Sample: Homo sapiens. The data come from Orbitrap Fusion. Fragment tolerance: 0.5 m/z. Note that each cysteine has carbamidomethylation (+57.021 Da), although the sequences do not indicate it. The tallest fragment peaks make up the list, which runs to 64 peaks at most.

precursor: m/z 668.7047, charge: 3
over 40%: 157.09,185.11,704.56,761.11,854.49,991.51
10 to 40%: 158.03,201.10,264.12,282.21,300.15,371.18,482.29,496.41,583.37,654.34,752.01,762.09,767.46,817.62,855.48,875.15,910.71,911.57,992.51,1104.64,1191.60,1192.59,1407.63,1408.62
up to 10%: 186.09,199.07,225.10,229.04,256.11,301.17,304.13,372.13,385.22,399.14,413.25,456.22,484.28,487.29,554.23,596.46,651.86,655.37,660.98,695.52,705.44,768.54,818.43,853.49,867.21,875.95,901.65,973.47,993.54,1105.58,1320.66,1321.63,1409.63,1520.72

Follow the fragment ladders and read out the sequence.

Precursor (3+) at m/z 668.7047: neutral mass 2003.092 Da.

y series | from C-terminus | start H2O + H+ (19.018):
y 282.21: +263.19 = residues not identified by this step
y 482.29: +200.08 = tentatively A + E, or L/I + S, or T + V, order unknown
y 583.37: +101.08 = T
y 654.34: +70.97 = A
y 767.46: +113.12 = L/I
y 854.49: +87.03 = S
y 991.51: +137.02 = H
y 1104.64: +113.13 = L/I
y 1191.60: +86.96 = S
y 1320.66: +129.06 = E
y 1407.63: +86.97 = S
y 1520.72: +113.09 = L/I
Step from the final y ion to the whole peptide (MH+): 483.38 = residues not identified by this step

b ions read from the N-terminal end; the starting point is a proton (1.007):
b 256.11: +255.10 = tentatively R + V, order unknown
b 371.18: +115.07 = D
b 484.28: +113.10 = L/I

These singly charged ions give only part of the sequence: <gap 255.10>DLLSESLHSLAT<gap 200.08><gap 263.19>. Leu and Ile weigh the same, so both are written L.

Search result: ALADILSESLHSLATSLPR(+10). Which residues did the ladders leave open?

- ALA: calculated 255.158, observed 255.10
- SL: calculated 200.116, observed 200.08
- PR(+10): calculated 263.162, observed 263.19
The peptide's calculated mass is 2003.093 Da.

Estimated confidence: firm
Identified fragments: a2 (157.09), y1 or b2 (185.11), y9 (991.51), y8 (854.49), y14++ (761.11), y13++ (704.56), y17++ or b18++ (910.71), y9++ (496.41), y9 13C (992.51), y6 (654.34), b4 (371.18), y8 13C (855.48), y13 (1407.63), y11 (1191.60), y16++ (875.15), y7 (767.46), y5 (583.37), y13 13C (1408.62), y15++ (817.62), y2 (282.21), y10 (1104.64), y4 (482.29), y11 13C (1192.59), y2-H2O (264.12), y14-H2O++ (752.01), y9-H2O++ (487.29), y13-H2O++ (695.52), b5 (484.28), b18-H2O++ or y17-H2O++ (901.65), b4 13C (372.13), y11++ (596.46), y12 (1320.66), b3 (256.11), y7 13C (768.54), y6 13C (655.37), y12++ (660.98), y10 13C (1105.58), y12-H2O++ (651.86), y12 13C (1321.63), y14 (1520.72), y9-H2O (973.47), a5 (456.22)